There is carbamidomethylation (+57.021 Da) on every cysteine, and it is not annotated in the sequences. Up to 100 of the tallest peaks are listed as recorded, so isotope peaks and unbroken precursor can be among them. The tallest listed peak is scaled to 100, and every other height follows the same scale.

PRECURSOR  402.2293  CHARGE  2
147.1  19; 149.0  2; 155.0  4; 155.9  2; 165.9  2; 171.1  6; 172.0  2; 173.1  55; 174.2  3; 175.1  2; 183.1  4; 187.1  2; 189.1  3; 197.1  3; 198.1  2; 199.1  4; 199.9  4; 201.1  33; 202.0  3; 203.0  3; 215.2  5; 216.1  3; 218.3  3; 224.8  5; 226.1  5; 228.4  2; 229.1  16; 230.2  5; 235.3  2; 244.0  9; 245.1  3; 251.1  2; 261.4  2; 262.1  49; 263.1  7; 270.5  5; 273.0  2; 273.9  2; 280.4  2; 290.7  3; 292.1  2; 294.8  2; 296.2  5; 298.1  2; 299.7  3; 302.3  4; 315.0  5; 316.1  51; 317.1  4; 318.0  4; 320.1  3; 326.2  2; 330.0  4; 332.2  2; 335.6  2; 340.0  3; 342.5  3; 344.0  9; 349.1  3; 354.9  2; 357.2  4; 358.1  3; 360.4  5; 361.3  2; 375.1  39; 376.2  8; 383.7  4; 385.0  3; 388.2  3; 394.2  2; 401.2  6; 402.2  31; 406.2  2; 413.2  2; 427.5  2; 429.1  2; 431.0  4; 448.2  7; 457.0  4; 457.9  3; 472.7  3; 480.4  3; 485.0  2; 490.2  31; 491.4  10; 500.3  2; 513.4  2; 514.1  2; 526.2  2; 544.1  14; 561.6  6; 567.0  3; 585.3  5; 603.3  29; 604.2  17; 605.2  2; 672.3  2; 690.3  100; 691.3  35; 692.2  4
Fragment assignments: 147.1 -> y1 | 262.1 -> y2 | 375.1 -> y3 | 490.2 -> y4 | 603.3 -> y5 | 690.3 -> y6 | 201.1 -> b2 | 429.1 -> b4 | 244.0 -> y2-H2O | 357.2 -> y3-H2O | 585.3 -> y5-H2O | 183.1 -> b2-H2O | 296.2 -> b3-H2O | 173.1 -> a2 | 376.2 -> y3 13C | 491.4 -> y4 13C | 691.3 -> y6 13C
Top candidate: ISLDLDK - 45% / LSIDLDK - 45%
I/L variants: identical fragment masses.

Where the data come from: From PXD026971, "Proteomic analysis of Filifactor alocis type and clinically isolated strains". The sample material stems from Filifactor alocis. Experimental condition: material: cells; medium: fastidious anaerobe agar; time: 3 days; extract: tryptic digest (PreOmics iST). Proteolysis was carried out with trypsin. The peptide ions were fragmented by HCD; the mass spectrometer was Orbitrap Fusion. The fragment scans are low resolution (about ±0.5 m/z).